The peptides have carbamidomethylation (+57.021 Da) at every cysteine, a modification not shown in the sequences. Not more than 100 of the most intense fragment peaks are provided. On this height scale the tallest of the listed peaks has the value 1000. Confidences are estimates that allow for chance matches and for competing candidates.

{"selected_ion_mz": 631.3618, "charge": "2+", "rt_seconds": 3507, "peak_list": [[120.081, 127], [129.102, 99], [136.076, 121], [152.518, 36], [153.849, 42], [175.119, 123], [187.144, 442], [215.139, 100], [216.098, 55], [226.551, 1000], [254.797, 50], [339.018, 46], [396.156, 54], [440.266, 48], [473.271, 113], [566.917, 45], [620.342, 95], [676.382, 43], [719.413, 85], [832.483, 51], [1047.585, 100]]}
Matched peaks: immonium F = 120.081; y1-H2O = 129.102; a2 = 187.144; b2 = 215.139; y5 = 473.271; y6 = 620.342; y7 = 719.413; y8 = 832.483; y10 = 1047.585
Proposed sequence: TINTLVFPAGTK - 90%
Modifications: none
Elemental formula: C58H96N14O17
Precursor mass error: +1.0 ppm
Backbone bonds with an ion: 5 of 11
Residues the ladder does not order: T1-I2, N3-T4, P8-K12

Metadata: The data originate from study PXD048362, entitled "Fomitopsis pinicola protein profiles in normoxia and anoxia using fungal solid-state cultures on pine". The biological source of the sample is Fomitopsis pinicola. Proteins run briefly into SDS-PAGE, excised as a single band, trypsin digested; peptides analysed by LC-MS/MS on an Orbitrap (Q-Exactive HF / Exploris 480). The enzyme used for digestion was trypsin. Spectrometer: Orbitrap Exploris 480.